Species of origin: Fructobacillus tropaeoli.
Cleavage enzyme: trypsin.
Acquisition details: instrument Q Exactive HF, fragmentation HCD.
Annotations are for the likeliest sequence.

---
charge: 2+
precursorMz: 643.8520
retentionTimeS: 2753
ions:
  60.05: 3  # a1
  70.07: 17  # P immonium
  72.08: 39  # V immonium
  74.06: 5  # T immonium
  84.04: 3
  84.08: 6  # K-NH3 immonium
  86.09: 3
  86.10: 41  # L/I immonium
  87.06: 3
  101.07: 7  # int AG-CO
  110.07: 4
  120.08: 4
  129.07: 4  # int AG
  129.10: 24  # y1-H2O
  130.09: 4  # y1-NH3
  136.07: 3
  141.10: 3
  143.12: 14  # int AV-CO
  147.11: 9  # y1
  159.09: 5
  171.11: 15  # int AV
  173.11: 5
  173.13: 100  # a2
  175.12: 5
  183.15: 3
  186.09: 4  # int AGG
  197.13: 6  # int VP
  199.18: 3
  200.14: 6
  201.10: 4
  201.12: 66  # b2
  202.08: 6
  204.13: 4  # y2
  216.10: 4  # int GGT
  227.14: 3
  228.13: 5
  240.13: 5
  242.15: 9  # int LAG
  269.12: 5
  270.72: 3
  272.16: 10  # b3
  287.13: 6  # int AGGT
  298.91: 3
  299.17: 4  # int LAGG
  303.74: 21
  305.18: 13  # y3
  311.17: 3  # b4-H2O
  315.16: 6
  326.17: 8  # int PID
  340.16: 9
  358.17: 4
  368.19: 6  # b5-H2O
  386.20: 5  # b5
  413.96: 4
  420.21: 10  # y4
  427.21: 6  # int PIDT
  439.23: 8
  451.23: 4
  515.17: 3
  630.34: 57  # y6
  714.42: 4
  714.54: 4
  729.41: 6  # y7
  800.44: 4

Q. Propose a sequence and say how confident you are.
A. SLAGGTAVPIDTGK (confidence 99%)

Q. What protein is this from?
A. Aminotransferase (R53137_KAKDMLNK_00132, A0ABN9YIY2), residues 131 to 144 (other genes whose proteins hold it: 1).